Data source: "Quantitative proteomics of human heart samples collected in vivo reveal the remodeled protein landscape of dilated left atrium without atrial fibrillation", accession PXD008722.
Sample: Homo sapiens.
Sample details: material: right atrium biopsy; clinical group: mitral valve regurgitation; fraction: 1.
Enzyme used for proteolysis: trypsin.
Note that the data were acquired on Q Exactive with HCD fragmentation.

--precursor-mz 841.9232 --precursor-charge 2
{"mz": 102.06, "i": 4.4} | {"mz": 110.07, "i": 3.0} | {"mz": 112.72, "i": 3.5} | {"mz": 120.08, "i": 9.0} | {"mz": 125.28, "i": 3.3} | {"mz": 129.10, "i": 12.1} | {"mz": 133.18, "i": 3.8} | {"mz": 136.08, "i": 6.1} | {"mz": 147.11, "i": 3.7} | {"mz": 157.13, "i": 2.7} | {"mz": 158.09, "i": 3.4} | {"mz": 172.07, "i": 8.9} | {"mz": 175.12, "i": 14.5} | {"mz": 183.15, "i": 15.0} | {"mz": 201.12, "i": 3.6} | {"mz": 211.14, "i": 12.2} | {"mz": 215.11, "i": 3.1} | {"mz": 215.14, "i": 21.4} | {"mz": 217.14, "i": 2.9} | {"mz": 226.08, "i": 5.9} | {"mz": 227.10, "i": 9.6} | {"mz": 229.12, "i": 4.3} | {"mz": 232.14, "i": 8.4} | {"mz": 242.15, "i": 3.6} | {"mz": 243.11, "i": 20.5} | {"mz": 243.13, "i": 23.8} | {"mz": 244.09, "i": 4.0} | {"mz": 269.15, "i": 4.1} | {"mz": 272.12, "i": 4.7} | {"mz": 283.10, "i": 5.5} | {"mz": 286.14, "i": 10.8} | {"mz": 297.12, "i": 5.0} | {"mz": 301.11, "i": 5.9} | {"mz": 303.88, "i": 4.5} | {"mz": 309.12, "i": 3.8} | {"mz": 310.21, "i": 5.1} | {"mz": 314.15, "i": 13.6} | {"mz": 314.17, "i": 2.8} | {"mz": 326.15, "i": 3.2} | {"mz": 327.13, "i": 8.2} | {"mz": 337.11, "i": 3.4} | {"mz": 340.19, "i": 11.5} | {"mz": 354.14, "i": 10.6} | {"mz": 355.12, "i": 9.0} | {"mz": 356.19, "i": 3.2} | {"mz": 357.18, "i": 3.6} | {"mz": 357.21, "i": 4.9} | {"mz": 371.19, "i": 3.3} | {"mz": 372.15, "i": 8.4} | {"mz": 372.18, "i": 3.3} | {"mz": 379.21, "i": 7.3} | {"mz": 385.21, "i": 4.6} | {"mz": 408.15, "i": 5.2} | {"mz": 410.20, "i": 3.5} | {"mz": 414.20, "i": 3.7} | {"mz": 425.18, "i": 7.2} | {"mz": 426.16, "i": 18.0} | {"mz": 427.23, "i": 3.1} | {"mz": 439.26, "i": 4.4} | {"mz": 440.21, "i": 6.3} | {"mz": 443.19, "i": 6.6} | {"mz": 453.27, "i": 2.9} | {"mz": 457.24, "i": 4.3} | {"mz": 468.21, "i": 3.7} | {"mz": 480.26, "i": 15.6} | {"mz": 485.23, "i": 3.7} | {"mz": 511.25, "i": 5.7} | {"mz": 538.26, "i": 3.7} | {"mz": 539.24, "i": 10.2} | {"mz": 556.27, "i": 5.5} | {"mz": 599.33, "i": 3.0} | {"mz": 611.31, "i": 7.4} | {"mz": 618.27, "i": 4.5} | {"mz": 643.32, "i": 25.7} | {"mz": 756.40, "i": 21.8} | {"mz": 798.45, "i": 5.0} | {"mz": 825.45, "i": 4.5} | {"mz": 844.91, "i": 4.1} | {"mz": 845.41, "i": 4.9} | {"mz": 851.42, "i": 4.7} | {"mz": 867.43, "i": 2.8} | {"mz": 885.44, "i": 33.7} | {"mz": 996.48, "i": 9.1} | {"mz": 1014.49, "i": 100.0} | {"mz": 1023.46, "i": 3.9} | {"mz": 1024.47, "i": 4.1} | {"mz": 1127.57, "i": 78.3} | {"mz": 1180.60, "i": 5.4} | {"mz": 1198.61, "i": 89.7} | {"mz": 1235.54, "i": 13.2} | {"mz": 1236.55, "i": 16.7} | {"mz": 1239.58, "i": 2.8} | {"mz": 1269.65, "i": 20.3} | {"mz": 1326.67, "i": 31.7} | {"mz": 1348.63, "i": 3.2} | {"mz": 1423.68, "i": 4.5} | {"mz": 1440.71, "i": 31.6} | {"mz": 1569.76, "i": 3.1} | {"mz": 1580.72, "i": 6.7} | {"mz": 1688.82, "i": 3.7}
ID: IENGAAIEEIYTFGR
Confidence in the match: 0.99
Modifications: none | Calculated monoisotopic mass: 1681.8312 Da | Protein: Serine/threonine-protein kinase 33 (STK33, Q9BYT3) | Location: 106-120 | Species: Homo sapiens | Order not shown by the fragments: none
Peak identities:
175.12	y_1
232.14	y_2
379.21	y_3
480.26	y_4
643.32	y_5
756.40	y_6
885.44	y_7
1014.49	y_8
1127.57	y_9
1198.61	y_10
1269.65	y_11
1326.67	y_12
1440.71	y_13
1569.76	y_14
243.13	b_2
357.18	b_3
414.20	b_4
485.23	b_5
556.27	b_6
158.09	y_1-NH3
215.11	y_2-NH3
867.43	y_7-H2O
996.48	y_8-H2O
1180.60	y_10-H2O
1423.68	y_13-NH3
468.21	b_5-NH3
538.26	b_6-H2O
539.24	b_6-NH3
215.14	a_2
457.24	a_5
172.07	NG internal
226.08	EN-H2O internal
243.11	NGA internal
244.09	EN internal
283.10	ENG-H2O internal
301.11	ENG internal
314.15	NGAA internal
314.17	AIE internal
372.15	ENGA internal
372.18	IEE internal
385.21	AAIE internal
102.06	E immonium
120.08	F immonium
136.08	Y immonium